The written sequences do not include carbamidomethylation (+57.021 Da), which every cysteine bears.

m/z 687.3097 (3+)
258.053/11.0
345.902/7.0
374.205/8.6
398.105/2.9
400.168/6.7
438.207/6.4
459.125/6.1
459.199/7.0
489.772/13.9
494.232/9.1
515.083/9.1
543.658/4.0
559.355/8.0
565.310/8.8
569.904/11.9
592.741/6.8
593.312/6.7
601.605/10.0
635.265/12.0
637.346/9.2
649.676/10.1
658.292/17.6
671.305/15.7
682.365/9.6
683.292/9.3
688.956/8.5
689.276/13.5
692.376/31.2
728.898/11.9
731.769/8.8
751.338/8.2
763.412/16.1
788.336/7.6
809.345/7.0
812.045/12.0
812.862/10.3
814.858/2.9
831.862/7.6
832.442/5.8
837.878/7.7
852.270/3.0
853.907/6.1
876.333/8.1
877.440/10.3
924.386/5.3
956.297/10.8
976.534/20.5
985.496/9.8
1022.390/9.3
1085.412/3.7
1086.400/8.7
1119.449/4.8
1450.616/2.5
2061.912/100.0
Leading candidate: HDLQVVANVCDCNVSDSK, confident
PTMs: only the fixed ones
Formula: C82H134N26O32S2
Mass error: -1.3 ppm
Explained intensity: 22%
Cleavages seen: 9 of 17
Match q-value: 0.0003
Species: Mus musculus
Observed mass: 2058.907 Da
Order not fixed by the main ion series: H1-Q4, C12-V14, S15-K18
Peak labels:
258.053/11.0 = unassigned
345.902/7.0 = unassigned
374.205/8.6 = unassigned
398.105/2.9 = unassigned
400.168/6.7 = unassigned
438.207/6.4 = unassigned
459.125/6.1 = unassigned
459.199/7.0 = unassigned
489.772/13.9 = unassigned
494.232/9.1 = b4
515.083/9.1 = unassigned
543.658/4.0 = unassigned
559.355/8.0 = unassigned
565.310/8.8 = a5
569.904/11.9 = unassigned
592.741/6.8 = unassigned
593.312/6.7 = b5
601.605/10.0 = unassigned
635.265/12.0 = unassigned
637.346/9.2 = unassigned
649.676/10.1 = unassigned
658.292/17.6 = unassigned
671.305/15.7 = unassigned
682.365/9.6 = unassigned
683.292/9.3 = unassigned
688.956/8.5 = unassigned
689.276/13.5 = unassigned
692.376/31.2 = b6
728.898/11.9 = unassigned
731.769/8.8 = unassigned
751.338/8.2 = unassigned
763.412/16.1 = b7
788.336/7.6 = unassigned
809.345/7.0 = y7
812.045/12.0 = unassigned
812.862/10.3 = b14 2+
814.858/2.9 = unassigned
831.862/7.6 = unassigned
832.442/5.8 = unassigned
837.878/7.7 = unassigned
852.270/3.0 = unassigned
853.907/6.1 = unassigned
876.333/8.1 = unassigned
877.440/10.3 = b8
924.386/5.3 = y8
956.297/10.8 = unassigned
976.534/20.5 = b9
985.496/9.8 = unassigned
1022.390/9.3 = unassigned
1085.412/3.7 = unassigned
1086.400/8.7 = unassigned
1119.449/4.8 = unassigned
1450.616/2.5 = y13-NH3
2061.912/100.0 = unassigned

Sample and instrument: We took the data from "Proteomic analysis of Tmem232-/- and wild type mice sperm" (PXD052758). organism=Mus musculus. Sample conditions: material: sperm from caudal epididymis; time: 8 weeks old; multiplexed genotypes: Tmem232 knockout and wild type. Proteolysis: trypsin. The spectra were recorded on timsTOF Pro. Processing: isotope clusters collapsed and converted to charge 1; other peaks left as measured.